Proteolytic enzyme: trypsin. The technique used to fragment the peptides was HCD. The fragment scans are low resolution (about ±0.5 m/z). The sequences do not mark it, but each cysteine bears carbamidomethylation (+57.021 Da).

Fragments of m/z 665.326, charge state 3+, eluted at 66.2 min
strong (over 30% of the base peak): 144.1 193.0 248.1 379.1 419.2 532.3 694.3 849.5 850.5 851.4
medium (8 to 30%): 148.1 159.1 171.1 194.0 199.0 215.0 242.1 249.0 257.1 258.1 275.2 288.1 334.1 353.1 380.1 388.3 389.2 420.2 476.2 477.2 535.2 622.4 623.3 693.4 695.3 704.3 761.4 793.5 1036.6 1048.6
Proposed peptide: ELQVDFGTGTGQGGDIPFR [85%] or anything else [15%]
Modified residues: none; Formula: C87H132N24O30; Monoisotopic mass: 1992.9541 Da; Backbone bonds with an ion: 5 of 18; Measured neutral mass: 1992.956 Da
Fragment matches: y3 at 419.2, y4 at 532.3, y6 at 704.3, y7 at 761.4, b10 at 1048.6, a2 at 215.0, b3-H2O or y6++ at 353.1, y3 iso1 at 420.2